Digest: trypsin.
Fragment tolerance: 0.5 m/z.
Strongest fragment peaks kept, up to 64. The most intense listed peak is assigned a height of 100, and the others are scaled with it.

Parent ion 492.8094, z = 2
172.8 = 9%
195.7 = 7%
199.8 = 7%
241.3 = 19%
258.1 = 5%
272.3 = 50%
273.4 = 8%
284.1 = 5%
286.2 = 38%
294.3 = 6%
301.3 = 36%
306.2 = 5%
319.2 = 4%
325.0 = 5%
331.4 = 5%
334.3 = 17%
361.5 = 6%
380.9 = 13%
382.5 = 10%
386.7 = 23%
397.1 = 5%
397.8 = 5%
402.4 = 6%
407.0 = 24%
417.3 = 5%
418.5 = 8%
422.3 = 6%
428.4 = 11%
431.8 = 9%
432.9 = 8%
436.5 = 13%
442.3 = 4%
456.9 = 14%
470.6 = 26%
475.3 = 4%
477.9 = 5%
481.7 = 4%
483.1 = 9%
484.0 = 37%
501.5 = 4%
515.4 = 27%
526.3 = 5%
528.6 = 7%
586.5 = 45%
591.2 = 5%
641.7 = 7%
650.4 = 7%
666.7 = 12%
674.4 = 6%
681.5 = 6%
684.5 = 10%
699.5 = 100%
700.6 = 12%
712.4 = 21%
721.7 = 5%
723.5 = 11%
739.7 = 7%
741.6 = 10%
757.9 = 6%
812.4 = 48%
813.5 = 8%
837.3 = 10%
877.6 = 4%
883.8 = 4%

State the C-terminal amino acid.
Lysine, written K.

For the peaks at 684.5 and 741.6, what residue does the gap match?
Spacing 57.1 -> glycine (G), residue mass 57.0.

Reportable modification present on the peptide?
The answer is no.

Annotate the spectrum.
b3 286.2; y3 301.3; y8^2 407.0; precursor-H2O^2 484.0; y5 515.4; y6 586.5; y7-H2O 681.5; b7 684.5; y7 699.5; y7 isotope 700.6; b8-H2O 723.5; b8 741.6; y8 812.4; y8 isotope 813.5

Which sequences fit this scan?
TAIIATIGPK
Certainty: 99%

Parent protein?
Pyruvate kinase (M408DRAFT_332792, A0A0C3AU09), residues 33 to 42.

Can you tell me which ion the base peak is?
Ion y7 is the peak at m/z 699.5: the last 7 residues (IATIGPK), charge 1+.